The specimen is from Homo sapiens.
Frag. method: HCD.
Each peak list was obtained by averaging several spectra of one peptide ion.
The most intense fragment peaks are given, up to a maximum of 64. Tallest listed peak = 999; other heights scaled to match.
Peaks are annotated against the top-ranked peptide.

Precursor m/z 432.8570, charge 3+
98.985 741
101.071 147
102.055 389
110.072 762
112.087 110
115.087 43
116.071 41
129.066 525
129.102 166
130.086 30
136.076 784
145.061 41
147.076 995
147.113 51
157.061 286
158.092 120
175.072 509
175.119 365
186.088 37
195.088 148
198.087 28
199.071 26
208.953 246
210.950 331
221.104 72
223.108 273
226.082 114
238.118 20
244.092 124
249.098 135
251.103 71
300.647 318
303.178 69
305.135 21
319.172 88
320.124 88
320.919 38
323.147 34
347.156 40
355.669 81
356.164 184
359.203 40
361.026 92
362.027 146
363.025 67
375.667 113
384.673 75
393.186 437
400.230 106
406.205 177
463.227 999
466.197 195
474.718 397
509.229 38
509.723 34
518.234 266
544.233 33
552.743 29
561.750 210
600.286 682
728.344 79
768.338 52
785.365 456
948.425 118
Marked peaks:
y1 +R: 175.119
y3 +GS: 319.172
y4 +S: 406.205
y5 +G: 463.227
y6 +H: 600.286
y6++: 300.647
y7 +Q: 728.344
y8 +G: 785.365
y8++: 393.186
y9 +Y: 948.425
y9++: 474.718
y10++ +S: 518.234
y11++ +S: 561.750
b2 +SS: 175.072
y1-NH3: 158.092
y7-H2O++: 355.669
y7-NH3++: 356.164
y8-NH3: 768.338
y8-NH3++: 384.673
y10-H2O++: 509.229
y10-NH3++: 509.723
y11-H2O++: 552.743
b2-H2O: 157.061
b3-H2O: 244.092
a2: 147.076
internal GS: 145.061
internal GQ: 186.088
internal HG: 195.088
internal SY-CO: 223.108
internal SY: 251.103
internal GQH: 323.147
immonium Q: 101.071
immonium H: 110.072
immonium R-NH3: 112.087
immonium Y: 136.076
Call: SSSSYGQHGSGSR, 99%
Calculated mass: 1295.5491 Da
Matched intensity: 70%
Bond coverage: 10 of 12
Species: Homo sapiens
Order taken from the database: G11-S12